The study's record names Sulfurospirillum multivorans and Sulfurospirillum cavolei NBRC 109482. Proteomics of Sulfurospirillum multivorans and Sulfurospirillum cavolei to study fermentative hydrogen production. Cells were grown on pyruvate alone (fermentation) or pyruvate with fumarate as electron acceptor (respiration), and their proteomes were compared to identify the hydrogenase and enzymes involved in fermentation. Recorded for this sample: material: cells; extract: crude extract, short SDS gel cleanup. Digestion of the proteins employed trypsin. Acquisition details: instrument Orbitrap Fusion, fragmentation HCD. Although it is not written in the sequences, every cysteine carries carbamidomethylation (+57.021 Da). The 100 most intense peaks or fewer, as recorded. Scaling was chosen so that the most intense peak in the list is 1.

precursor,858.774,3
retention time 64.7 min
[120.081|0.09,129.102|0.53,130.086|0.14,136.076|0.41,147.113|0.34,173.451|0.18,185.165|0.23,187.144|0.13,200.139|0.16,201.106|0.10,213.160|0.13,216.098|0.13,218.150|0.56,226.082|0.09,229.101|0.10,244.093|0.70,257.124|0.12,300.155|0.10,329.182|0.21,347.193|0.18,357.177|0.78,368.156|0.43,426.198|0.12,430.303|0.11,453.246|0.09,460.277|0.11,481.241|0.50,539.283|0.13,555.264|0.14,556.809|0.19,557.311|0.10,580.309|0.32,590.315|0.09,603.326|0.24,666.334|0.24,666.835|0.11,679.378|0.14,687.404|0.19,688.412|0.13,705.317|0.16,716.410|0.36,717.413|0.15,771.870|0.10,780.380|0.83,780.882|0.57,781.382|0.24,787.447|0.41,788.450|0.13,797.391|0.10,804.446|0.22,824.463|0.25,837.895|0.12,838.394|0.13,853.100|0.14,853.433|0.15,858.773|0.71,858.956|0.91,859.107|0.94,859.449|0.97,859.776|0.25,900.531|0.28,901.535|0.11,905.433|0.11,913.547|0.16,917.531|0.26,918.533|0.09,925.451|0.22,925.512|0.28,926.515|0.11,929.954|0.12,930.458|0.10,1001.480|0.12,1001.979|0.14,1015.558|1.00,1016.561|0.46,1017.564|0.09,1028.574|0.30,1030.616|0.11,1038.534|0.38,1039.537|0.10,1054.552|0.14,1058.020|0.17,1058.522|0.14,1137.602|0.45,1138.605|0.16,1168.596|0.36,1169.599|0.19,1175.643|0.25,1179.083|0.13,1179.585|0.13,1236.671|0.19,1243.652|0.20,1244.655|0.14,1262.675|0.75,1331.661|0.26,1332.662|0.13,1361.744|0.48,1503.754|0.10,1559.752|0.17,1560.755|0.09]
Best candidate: KAGAQFIAIDPMYNETHNLLEAK, 0.99
Mods: none
Backbone bonds with an ion: 18 of 22
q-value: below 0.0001
Species: Sulfurospirillum multivorans
Neutral mass: 2573.300 Da
Residues the ladder does not order: K1-A2, G3-F6
Assigned peaks: b3-H2O²⁺ (120.08), y1-H2O (129.10), y1-NH3 (130.09), immonium Y (136.08), y1 (147.11), b2 (200.14), int. PM-CO (201.11), y2 (218.15), int. PM (229.10), int. GAQ (257.12), int. AID (300.16), y3-H2O (329.18), y3 (347.19), int. ETH (368.16), y4 (460.28), b11²⁺ (556.81), b11²⁺+i (557.31), b6 (603.33), y11²⁺ (666.33), y11²⁺+i (666.84), y6 (687.40), a7 (688.41), b7 (716.41), b7+i (717.41), y13-NH3²⁺ (771.87), y13²⁺ (780.38), y13²⁺+i (780.88), y13²⁺+2i (781.38), b8 (787.45), b8+i (788.45), y7 (824.46), y14²⁺ (837.90), y14²⁺+i (838.39), prec-NH3³⁺ (853.10), prec-NH3³⁺+i (853.43), prec³⁺ (858.77), prec³⁺+i (859.11), prec³⁺+2i (859.45), b9 (900.53), b9+i (901.54), y8 (925.51), y8+i (926.52), y16²⁺ (929.95), y16²⁺+i (930.46), b18²⁺ (1001.48), b18²⁺+i (1001.98), b10 (1015.56), b10+i (1016.56), b10+2i (1017.56), y9 (1054.55), b19²⁺ (1058.02), b19²⁺+i (1058.52), y10 (1168.60), y10+i (1169.60), b21²⁺ (1179.08), b21²⁺+i (1179.59), b12 (1243.65), b12+i (1244.66), y11 (1331.66), y11+i (1332.66), y13 (1559.75), y13+i (1560.76)
Apparently also in the isolation window: NEIVSFDAQNGILAVK, 2+, precursor 859.46. Ions: b2 (244.09), b3 (357.18), y4 (430.30), y9 (913.55), y10 (1028.57), y11 (1175.64), y12 (1262.68), y13 (1361.74)